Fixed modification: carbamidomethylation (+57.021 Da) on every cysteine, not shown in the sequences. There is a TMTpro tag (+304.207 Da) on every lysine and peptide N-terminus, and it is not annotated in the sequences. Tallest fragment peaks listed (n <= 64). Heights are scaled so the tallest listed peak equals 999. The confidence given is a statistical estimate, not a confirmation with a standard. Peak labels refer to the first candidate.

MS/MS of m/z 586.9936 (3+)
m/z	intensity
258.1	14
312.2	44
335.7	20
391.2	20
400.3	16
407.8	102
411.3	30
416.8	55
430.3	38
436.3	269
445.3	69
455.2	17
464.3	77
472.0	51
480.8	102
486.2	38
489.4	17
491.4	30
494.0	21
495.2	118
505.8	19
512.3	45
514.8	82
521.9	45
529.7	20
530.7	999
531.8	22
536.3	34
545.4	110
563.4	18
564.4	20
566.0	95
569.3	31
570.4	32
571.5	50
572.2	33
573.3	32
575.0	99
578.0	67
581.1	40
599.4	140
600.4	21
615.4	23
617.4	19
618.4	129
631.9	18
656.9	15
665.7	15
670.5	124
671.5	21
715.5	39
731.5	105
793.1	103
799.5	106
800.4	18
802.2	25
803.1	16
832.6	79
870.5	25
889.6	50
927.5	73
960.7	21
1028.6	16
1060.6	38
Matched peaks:
312.2,y2
411.3,y3
512.3,y4
599.4,y5
670.5,y6
799.5,y7
870.5,y8
927.5,y9
464.3,y9²⁺
1028.6,y10
514.8,y10²⁺
571.5,y11²⁺
618.4,b3
731.5,b4
832.6,b5
889.6,b6
960.7,b7
480.8,b7²⁺
545.4,b8²⁺
793.1,b13²⁺
615.4,b10-H2O²⁺
715.5,b12-H2O²⁺
800.4,y7 isotope
Peptide: LAELTGAEASTVHR
ID confidence: near certain, 99%
Formula: C69[13C]7H128N20[15N]2O25
Mass error: -0.4 ppm
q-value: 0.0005
Protein match: ATP-dependent RecD2 DNA helicase (recD2, A0A5P2C228)
Protein positions: 398-411
Taxon: Streptomyces venezuelae
Measured neutral mass: 1757.959 Da

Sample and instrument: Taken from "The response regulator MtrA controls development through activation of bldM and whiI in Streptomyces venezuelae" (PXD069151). The sample was taken from Streptomyces venezuelae. Recorded for this sample: strain: NRRL B-65442; material: mycelium from agar colonies; time: 5 days; mixed channels: wild type and mtrA deletion, each on MYM agar and R2YE agar; genome: NZ_CP018074.1. Proteolysis was carried out with trypsin. MS/MS on Orbitrap Eclipse, fragmentation by CID. Fragment tolerance: 0.5 m/z.